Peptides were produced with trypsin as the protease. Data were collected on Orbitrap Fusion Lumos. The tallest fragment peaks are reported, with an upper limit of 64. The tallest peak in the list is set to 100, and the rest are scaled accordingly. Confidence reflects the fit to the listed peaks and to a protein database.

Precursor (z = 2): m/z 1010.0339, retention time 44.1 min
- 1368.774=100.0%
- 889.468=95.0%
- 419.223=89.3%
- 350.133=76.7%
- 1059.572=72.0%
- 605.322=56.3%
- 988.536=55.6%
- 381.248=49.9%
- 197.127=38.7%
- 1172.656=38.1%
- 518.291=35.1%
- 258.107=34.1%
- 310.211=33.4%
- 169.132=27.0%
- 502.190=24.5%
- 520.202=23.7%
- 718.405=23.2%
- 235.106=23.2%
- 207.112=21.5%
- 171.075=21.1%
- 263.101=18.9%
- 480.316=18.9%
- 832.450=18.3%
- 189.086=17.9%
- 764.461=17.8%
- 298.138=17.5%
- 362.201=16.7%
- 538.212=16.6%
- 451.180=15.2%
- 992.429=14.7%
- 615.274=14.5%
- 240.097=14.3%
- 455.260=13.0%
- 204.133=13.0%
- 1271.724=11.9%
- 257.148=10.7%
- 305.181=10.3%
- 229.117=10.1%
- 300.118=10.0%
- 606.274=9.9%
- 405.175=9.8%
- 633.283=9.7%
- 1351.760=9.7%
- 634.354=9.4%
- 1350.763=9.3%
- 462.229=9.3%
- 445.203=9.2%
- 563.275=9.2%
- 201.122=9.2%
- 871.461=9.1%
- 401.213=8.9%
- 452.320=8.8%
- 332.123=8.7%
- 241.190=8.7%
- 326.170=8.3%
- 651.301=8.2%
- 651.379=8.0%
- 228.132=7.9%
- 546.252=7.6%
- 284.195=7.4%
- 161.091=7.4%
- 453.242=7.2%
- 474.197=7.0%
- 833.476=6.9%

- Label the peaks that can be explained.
  - y2+, 204.13
- y3+, 305.18
- y4+, 362.20
- y5+, 419.22
- y6+, 518.29
- y7+, 605.32
- y8+, 718.41
- y9+, 832.45
- y10+, 889.47
- y11+, 988.54
- y12+, 1059.57
- y13+, 1172.66
- y14+, 1271.72
- y15+, 1368.77
- b2+, 189.09
- b5+, 538.21
- b6+, 651.30
- y5-H2O+, 401.21
- y10-H2O+, 871.46
- y15-H2O+, 1350.76
- y15-NH3+, 1351.76
- b2-H2O+, 171.08
- b3-H2O+, 258.11
- b4-H2O+, 405.18
- b5-H2O+, 520.20
- b6-H2O+, 633.28
- a2+, 161.09
- int. PV-CO, 169.13
- int. PV, 197.13
- int. LS, 201.12
- int. SF-CO, 207.11
- int. NL, 228.13
- int. DL, 229.12
- int. SF, 235.11
- int. FD, 263.10
- int. VIA, 284.20
- int. LPV, 310.21
- int. DLP, 326.17
- int. SFD-H2O, 332.12
- int. SFD, 350.13
- int. PVIA, 381.25
- int. TSFD, 451.18
- int. PVIAV, 480.32

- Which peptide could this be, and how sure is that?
  1) STSFDLPVIAVGNLSVGGTGK | 99%

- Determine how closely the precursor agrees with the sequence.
  The calculated m/z comes out at 1010.0415, for an error of -7.5 ppm.

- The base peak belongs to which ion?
  At m/z 1368.774: y15+, corresponding to the last 15 residues (PVIAVGNLSVGGTGK), charge 1+.

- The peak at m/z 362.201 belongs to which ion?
  The peak at m/z 362.201 comes from y4+, that is, the last 4 residues (GTGK), charge 1+.

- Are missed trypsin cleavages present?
  It has none.